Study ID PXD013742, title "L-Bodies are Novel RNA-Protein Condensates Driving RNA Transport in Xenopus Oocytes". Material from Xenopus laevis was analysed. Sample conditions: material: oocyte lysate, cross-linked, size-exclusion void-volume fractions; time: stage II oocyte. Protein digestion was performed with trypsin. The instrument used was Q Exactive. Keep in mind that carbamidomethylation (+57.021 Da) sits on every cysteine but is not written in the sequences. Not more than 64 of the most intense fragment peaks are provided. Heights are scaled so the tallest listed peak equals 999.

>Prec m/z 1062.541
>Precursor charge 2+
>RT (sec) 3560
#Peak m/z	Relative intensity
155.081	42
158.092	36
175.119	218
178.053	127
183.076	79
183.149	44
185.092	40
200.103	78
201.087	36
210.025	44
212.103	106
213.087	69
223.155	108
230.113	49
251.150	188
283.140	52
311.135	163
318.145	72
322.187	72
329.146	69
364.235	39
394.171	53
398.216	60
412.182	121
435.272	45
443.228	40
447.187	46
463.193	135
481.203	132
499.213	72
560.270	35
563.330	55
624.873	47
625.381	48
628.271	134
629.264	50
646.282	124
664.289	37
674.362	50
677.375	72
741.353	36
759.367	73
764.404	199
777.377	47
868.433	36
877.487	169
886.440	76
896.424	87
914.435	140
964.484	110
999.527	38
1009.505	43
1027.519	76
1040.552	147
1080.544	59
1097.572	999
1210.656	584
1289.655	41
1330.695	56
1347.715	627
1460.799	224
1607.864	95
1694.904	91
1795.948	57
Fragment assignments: {"y1-NH3": 158.092, "y1": 175.119, "b2-H2O": 183.076, "int. AQ": 200.103, "b2": 201.087, "int. QT-H2O": 212.103, "int. LH-CO": 223.155, "int. QT": 230.113, "int. LH": 251.150, "b3-H2O": 311.135, "y2": 322.187, "b3": 329.146, "int. LHL": 364.235, "int. FLH": 398.216, "b4-H2O": 412.182, "y3": 435.272, "int. LSNQ": 443.228, "b5-H2O": 499.213, "y4": 563.330, "b6-H2O": 646.282, "b6": 664.289, "y11^2": 674.362, "y5": 677.375, "b7-H2O": 759.367, "y6": 764.404, "b7": 777.377, "y7": 877.487, "a8": 886.440, "b8-H2O": 896.424, "b8": 914.435, "a9": 999.527, "b9-H2O": 1009.505, "b9": 1027.519, "y8": 1040.552, "y9-NH3": 1080.544, "y9": 1097.572, "y10": 1210.656, "y11-NH3": 1330.695, "y11": 1347.715, "y12": 1460.799, "y13": 1607.864, "y14": 1694.904, "y15": 1795.948}
Best match: EAQTSFLHLGYLSNQLFR
ID confidence: fairly high, 90%
Not ruled out: n/a
Mods: none; Calculated mass: 2123.0800 Da; Explained intensity: 81%; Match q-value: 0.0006; Source protein: ATP-dependent RNA helicase DDX1 (ddx1, A2VD92); Protein positions: 721-738; Organism: Xenopus laevis; Measured neutral mass: 2123.067 Da